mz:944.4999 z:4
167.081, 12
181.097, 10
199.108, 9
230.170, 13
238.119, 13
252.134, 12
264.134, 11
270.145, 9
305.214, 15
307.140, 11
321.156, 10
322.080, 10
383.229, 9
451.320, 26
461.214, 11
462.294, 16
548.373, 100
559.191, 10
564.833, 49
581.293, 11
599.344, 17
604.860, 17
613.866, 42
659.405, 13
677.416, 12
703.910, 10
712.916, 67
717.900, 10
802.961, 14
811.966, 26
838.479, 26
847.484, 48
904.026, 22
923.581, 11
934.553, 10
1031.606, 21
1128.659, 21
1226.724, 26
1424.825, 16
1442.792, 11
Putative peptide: (tmtpro)-K(tmtpro)ADTTTPTPTAILAPGS(ph)PAS(ph)PPGSLEPK(tmtpro)
ID confidence: high
Share of listed intensity explained: 86%; Backbone bonds with an ion: 12 of 27; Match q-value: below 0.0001; Organism: Homo sapiens; Measured neutral mass: 3773.970 Da
Annotated peaks:
167.081, 12 = n/a
181.097, 10 = internal TP-H2O
199.108, 9 = internal TP
230.170, 13 = n/a
238.119, 13 = n/a
252.134, 12 = internal PPG
264.134, 11 = n/a
270.145, 9 = internal PTA
305.214, 15 = tag ion
307.140, 11 = n/a
321.156, 10 = n/a
322.080, 10 = internal PGS(ph)
383.229, 9 = internal PTAI
451.320, 26 = y1
461.214, 11 = n/a
462.294, 16 = b3^2+
548.373, 100 = y2
559.191, 10 = n/a
564.833, 49 = y8^2+
581.293, 11 = internal PPGSLE
599.344, 17 = y9-H3PO4^2+
604.860, 17 = b6-H2O^2+
613.866, 42 = b6^2+
659.405, 13 = y3-H2O
677.416, 12 = y3
703.910, 10 = b8-H2O^2+
712.916, 67 = b8^2+
717.900, 10 = n/a
802.961, 14 = b10-H2O^2+
811.966, 26 = b10^2+
838.479, 26 = b11-H2O^2+
847.484, 48 = b11^2+
904.026, 22 = b12^2+
923.581, 11 = b3
934.553, 10 = y6
1031.606, 21 = y7
1128.659, 21 = y8
1226.724, 26 = b6
1424.825, 16 = b8
1442.792, 11 = n/a

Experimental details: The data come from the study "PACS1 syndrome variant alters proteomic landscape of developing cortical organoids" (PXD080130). The specimen is from Homo sapiens. Conditions of this sample: material: cortical organoids. Protease used: trypsin. Spectra were acquired by HCD fragmentation; the instrument was Orbitrap Fusion Lumos.